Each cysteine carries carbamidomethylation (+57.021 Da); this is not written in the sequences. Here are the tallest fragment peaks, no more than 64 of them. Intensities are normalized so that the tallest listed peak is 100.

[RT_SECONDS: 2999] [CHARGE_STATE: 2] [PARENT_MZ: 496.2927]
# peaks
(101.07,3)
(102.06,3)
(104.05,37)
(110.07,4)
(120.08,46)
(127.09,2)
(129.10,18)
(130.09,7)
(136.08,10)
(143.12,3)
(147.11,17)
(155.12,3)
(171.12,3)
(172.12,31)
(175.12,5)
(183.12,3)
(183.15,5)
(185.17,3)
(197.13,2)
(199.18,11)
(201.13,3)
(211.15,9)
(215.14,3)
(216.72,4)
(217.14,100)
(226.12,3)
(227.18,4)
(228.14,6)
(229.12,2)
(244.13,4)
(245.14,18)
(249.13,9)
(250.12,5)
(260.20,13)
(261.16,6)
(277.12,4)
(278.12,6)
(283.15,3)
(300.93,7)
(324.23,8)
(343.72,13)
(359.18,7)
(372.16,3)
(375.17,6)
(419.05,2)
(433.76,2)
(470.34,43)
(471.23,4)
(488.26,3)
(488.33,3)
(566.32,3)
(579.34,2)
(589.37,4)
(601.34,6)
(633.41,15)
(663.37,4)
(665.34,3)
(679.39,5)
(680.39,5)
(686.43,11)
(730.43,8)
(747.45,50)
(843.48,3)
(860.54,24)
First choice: MLNYPILK (confidence 99%)
Modified residues: none | Elemental formula: C47H78N10O11S | Precursor mass error: +13.7 ppm | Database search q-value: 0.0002 | Protein match: LD-carboxypeptidase (RAK27_05095, A0AAW9JR87) | Precursor neutral mass: 990.571 Da
Matched peaks:
* 104.05 = M immonium
* 129.10 = y(1)-18
* 130.09 = y(1)-17
* 136.08 = Y immonium
* 147.11 = y(1)
* 183.15 = PI-28 internal
* 199.18 = IL-28 internal
* 211.15 = PI internal
* 217.14 = a(2)
* 227.18 = IL internal
* 228.14 = LN internal
* 245.14 = b(2)
* 250.12 = NY-28 internal
* 260.20 = y(2)
* 278.12 = NY internal
* 324.23 = PIL internal
* 359.18 = b(3)
* 375.17 = NYP internal
* 470.34 = y(4)
* 488.26 = LNYP internal
* 633.41 = y(5)
* 730.43 = y(6)-17
* 747.45 = y(6)
* 860.54 = y(7)

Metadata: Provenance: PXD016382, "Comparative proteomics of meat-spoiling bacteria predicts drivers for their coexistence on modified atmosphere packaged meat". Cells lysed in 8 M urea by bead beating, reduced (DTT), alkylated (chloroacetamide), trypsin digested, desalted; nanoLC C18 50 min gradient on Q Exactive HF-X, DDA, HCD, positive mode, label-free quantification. Experimental condition: material: bacterial cells; medium: meat simulation medium; time: exponential growth phase. The digest was prepared with trypsin. MS2 spectra: HCD, acquired on Q Exactive HF-X.